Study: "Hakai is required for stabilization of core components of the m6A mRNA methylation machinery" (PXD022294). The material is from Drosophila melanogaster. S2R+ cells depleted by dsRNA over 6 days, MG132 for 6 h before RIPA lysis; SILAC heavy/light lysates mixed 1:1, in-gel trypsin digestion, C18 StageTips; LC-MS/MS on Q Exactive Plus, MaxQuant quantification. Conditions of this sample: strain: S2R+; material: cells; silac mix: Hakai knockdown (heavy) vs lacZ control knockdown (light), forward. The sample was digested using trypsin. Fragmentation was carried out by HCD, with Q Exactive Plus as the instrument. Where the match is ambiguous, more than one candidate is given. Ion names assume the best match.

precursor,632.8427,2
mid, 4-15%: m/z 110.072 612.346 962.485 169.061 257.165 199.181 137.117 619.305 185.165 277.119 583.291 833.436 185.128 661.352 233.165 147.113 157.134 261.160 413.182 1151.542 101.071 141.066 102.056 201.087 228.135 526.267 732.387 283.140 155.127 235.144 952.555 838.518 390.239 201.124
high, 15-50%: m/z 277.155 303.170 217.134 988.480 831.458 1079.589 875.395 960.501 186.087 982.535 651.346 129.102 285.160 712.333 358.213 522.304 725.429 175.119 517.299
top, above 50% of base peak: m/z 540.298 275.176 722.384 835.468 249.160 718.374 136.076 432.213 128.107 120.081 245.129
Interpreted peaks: [(175.119, "y1"), (522.304, "y4"), (651.346, "y5"), (722.384, "y6"), (835.468, "y7"), (982.535, "y8"), (1079.589, "y9"), (540.298, "y9++"), (186.087, "b2"), (283.140, "b3"), (169.061, "b2-NH3"), (413.182, "b4-NH3"), (526.267, "b5-NH3"), (358.213, "int(PFL)"), (102.056, "Imm-E"), (120.081, "Imm-F"), (136.076, "Imm-Y")]
What it could be:
1. ANPFLAEYALR (confidence 0.99)
Chemical formula: C59H89N15O16; Monoisotopic mass: 1263.6612 Da; Precursor error: +7.6 ppm; Explained intensity: 35%; Backbone bonds with an ion: 7 of 10; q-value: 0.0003; Precursor neutral mass: 1263.671 Da; Stretches of unproven order: A1-N2, Y8-L10